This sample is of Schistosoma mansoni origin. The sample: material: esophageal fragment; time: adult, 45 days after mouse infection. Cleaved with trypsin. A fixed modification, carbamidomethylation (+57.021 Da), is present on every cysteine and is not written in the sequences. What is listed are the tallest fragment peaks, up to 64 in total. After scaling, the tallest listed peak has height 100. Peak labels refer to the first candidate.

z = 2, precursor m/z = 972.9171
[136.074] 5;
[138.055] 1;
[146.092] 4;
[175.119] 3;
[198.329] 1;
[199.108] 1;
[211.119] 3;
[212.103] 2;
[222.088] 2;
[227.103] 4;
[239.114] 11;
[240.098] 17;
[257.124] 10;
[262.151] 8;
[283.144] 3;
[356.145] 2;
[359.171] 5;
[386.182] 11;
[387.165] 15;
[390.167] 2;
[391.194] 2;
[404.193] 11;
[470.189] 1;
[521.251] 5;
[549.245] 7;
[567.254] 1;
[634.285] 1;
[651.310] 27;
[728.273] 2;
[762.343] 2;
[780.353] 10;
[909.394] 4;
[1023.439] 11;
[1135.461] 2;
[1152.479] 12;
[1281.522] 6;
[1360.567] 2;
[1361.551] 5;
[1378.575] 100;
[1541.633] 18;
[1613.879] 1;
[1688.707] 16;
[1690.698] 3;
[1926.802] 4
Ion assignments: y1 +R 175.119, y2 +S 262.151, y3 +E 391.194, y5 +PY 651.310, y6 +E 780.353, y7 +E 909.394, y8 +N 1023.439, y9 +E 1152.479, y10 +E 1281.522, y11 +P 1378.575, y12 +Y 1541.633, y13 +F 1688.707, b2 +QQ 257.124, b3 +F 404.193, b4 +Y 567.254, y5-NH3 634.285, y6-H2O 762.343, y9-NH3 1135.461, y11-H2O 1360.567, y11-NH3 1361.551, b2-H2O 239.114, b2-NH3 240.098, b3-H2O 386.182, b3-NH3 387.165, b4-H2O 549.245, int. PE-CO 199.108, int. PE 227.103, int. PEE 356.145, int. YPE 390.167, int. PEEN 470.189, int. PEENEE 728.273, imm(Y) 136.074
Leading candidate: QQFYPEENEEPYESR
Probability correct: 99%
Chemical formula: C85H117N21O32
Monoisotopic mass: 1943.8174 Da
Mass error: +1.2 ppm
Cleavages seen: 12 of 14
From protein: Uncharacterized protein (A0A3Q0KKE5)
Species: Schistosoma mansoni
Residues the ladder does not order: P11-Y12